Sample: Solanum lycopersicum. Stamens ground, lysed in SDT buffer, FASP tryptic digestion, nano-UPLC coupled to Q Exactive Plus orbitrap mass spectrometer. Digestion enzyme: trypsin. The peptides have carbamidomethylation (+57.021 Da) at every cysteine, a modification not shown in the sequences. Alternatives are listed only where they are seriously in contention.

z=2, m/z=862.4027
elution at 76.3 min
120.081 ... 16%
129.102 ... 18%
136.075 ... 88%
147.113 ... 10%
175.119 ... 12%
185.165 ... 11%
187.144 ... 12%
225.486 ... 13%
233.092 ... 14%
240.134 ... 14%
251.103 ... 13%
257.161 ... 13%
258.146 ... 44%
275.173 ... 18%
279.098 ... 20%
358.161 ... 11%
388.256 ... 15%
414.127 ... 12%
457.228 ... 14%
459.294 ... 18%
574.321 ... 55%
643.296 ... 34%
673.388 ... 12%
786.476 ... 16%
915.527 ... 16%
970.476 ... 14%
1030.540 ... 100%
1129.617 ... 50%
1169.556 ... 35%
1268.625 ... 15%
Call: YDDSNVDELVDAIQK (confident)
Calculated monoisotopic mass: 1722.7948 Da
Precursor error: -2.3 ppm
Bond coverage: 11 of 14
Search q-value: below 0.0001
Protein match: Aspergillus nuclease S1 (LOC101256181, A0A3Q7H6Z2)
Residues: 194-208
Organism: Solanum lycopersicum
Measured neutral mass: 1722.791 Da
Order not fixed by the main ion series: Y1-D2, D3-N5
Assignments: y1-H2O (129.10) | imm Y (136.08) | y1 (147.11) | a2 (251.10) | y2-H2O (257.16) | y2-NH3 (258.15) | y2 (275.17) | b2 (279.10) | int DEL (358.16) | y3 (388.26) | int VDEL (457.23) | y4 (459.29) | y5 (574.32) | y6 (673.39) | y7 (786.48) | y8 (915.53) | y9 (1030.54) | y10 (1129.62)